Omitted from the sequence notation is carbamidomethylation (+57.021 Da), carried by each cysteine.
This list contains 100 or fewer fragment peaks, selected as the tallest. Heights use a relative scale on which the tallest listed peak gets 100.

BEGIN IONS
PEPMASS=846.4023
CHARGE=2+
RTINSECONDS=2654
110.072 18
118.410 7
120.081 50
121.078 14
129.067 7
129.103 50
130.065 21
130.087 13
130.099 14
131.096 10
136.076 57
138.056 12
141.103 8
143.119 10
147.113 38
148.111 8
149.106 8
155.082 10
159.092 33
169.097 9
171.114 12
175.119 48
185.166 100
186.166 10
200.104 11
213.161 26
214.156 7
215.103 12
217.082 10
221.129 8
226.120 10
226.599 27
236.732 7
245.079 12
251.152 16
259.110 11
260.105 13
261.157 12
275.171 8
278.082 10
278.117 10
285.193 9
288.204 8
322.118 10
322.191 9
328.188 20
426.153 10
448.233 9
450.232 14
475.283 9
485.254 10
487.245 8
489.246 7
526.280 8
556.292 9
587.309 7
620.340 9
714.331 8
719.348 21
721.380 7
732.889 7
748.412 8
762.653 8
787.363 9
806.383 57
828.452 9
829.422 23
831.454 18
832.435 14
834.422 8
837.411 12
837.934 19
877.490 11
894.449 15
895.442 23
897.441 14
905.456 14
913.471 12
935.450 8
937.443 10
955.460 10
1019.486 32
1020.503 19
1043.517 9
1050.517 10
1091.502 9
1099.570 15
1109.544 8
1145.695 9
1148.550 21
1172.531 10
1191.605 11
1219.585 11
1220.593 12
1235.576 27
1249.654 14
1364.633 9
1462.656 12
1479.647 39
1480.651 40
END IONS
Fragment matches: 175.119 [y1 +R], 322.191 [y2 +F], 485.254 [y3 +Y], 556.292 [y4 +A], 719.348 [y5 +Y], 806.383 [y6 +S], 905.456 [y7 +V], 1019.486 [y8 +N], 1148.550 [y9 +E], 1235.576 [y10 +S], 1364.633 [y11 +E], 1479.647 [y12 +D], 213.161 [b2 +IV], 328.188 [b3 +D], 185.166 [a2], 837.411 [p-H2O++], 120.081 [Imm-F], 136.076 [Imm-Y], 1480.651 [y12 13C]
Putative peptide: IVDESENVSYAYFR
ID confidence: 99%
Alternative assignments: none
Modifications: none; Elemental formula: C76H110N18O26; Calculated mass: 1690.7839 Da; Order taken from the database: I1-V2

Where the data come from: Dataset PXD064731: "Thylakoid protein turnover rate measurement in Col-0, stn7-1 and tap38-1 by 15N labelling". Species of origin: Arabidopsis thaliana. Thylakoid proteins reduced (TCEP), alkylated (iodoacetamide), trypsin in-solution digest, C18 desalting; nano-LC (Ultimate 3000, PepMap C18) on Orbitrap Exploris 240 with a long acetonitrile gradient; 15N metabolic labelling for turnover. Experimental condition: strain: Col-0; genotype: wild type; treatment: 15N metabolic labelling. Digestion enzyme: trypsin. Fragmentation: HCD; instrument: Orbitrap Exploris 240.